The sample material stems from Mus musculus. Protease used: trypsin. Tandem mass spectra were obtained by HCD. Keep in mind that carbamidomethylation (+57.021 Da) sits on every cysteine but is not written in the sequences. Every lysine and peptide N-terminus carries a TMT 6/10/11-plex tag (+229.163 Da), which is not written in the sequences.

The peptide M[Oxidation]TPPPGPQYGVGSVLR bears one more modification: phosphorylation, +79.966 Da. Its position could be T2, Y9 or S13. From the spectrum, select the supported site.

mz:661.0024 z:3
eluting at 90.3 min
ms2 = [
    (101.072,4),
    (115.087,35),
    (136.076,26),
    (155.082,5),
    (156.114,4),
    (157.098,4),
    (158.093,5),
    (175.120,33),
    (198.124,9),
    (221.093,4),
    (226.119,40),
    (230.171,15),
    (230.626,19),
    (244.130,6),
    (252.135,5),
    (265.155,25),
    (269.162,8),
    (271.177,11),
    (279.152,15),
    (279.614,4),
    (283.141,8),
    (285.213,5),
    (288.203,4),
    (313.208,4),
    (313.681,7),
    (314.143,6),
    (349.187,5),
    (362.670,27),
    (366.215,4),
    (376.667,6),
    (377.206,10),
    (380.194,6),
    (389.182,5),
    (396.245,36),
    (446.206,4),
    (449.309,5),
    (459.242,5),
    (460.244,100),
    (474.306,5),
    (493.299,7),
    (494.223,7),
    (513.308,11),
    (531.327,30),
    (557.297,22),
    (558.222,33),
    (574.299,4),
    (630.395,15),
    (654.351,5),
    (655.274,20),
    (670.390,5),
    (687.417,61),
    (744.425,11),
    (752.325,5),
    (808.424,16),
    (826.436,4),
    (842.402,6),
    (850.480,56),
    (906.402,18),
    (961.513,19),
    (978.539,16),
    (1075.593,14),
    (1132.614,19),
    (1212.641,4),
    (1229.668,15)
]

Site = T2; peptide = M[Oxidation]T[Phospho]PPPGPQYGVGSVLR. For b2+ at 558.222, b3+ at 655.274 and y8+ at 850.480, T2 gives a match and placement on Y9 gives none. Ion(s) b2+ at 558.222, y7+ at 687.417 and y8+ at 850.480: match for T2, no match for S13.

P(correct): 99%
Peak annotations:
m/z 101.072: immonium Q
m/z 136.076: immonium Y
m/z 155.082: internal PG
m/z 157.098: internal GV
m/z 158.093: y1-NH3+
m/z 175.120: y1+
m/z 198.124: internal PQ-CO
m/z 221.093: internal YG
m/z 226.119: internal PQ
m/z 230.171: cleaved tag
m/z 244.130: internal VGS
m/z 252.135: internal PPG
m/z 271.177: y2-NH3+
m/z 283.141: internal GPQ
m/z 288.203: y2+
m/z 349.187: internal PPPG
m/z 377.206: b1+
m/z 380.194: internal PGPQ
m/z 389.182: internal PQY
m/z 446.206: internal GPQY
m/z 460.244: b2-H3PO4+
m/z 474.306: y4+
m/z 494.223: b2-CH4SO+
m/z 531.327: y5+
m/z 557.297: b3-H3PO4+
m/z 558.222: b2+
m/z 574.299: internal PPPGPQ
m/z 630.395: y6+
m/z 654.351: b4-H3PO4+
m/z 655.274: b3+
m/z 670.390: y7-NH3+
m/z 687.417: y7+
m/z 752.325: b4+
m/z 808.424: b6-H3PO4+
m/z 842.402: b6-CH4SO+
m/z 850.480: y8+
m/z 906.402: b6+
m/z 961.513: y9-NH3+
m/z 978.539: y9+
m/z 1075.593: y10+
m/z 1132.614: y11+
m/z 1212.641: y12-NH3+
m/z 1229.668: y12+